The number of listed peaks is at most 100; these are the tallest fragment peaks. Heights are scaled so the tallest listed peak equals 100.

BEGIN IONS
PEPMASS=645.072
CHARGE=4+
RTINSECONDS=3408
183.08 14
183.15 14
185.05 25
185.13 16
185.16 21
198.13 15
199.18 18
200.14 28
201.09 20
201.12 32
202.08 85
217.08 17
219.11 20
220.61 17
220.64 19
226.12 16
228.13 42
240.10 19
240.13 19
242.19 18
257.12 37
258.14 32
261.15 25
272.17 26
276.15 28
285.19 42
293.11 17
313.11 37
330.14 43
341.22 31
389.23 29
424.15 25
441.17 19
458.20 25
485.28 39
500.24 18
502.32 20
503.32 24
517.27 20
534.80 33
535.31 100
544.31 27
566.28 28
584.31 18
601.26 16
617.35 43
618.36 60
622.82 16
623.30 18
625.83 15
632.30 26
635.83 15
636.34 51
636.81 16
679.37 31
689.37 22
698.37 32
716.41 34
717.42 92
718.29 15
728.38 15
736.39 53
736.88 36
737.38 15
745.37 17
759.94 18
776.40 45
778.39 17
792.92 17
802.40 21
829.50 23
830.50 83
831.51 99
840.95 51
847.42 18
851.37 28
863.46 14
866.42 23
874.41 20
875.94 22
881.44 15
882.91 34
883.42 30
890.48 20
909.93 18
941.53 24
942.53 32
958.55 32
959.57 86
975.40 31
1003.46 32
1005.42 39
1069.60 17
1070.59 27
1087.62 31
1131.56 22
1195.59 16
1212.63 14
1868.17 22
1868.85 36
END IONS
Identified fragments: [(183.08, "b2-H2O"), (201.09, "b2"), (261.15, "y2"), (500.24, "y4-NH3"), (517.27, "y4"), (566.28, "y9 2+"), (622.82, "y10 2+"), (632.30, "y5"), (679.37, "y11 2+"), (718.29, "b6-H2O"), (736.39, "y12 2+"), (745.37, "y6"), (792.92, "y13 2+"), (874.41, "y7"), (975.40, "b8-H2O"), (1003.46, "y8"), (1131.56, "y9")]
Possible identities:
1. EAYEKDEQINLLKEELDQQNK (confidence 0.90)
Modified residues: none
Formula: C110H177N29O42
Explained intensity: 14%
Source protein: Golgin subfamily A member 4 (GOLGA4, Q13439)
Organism: Homo sapiens
Residues whose order the peaks leave open: E1-A2, Y3-Q8, N20-K21
Probable co-eluting peptide: SNQQLVDIIEK, charge 2, m/z 643.85; its peaks: b2 202.08, y2 276.15, y3 389.23, b4 458.20, y4 502.32, y5 617.35, y7 829.50

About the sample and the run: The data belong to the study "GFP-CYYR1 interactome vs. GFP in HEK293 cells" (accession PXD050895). Taxon: Homo sapiens. Sample conditions: strain: HEK293; material: cell lysate; extract: GFP-Trap affinity pull-down. Cleavage enzyme: trypsin. Mass spectrometer: Q Exactive HF-X. Fragmentation method: HCD.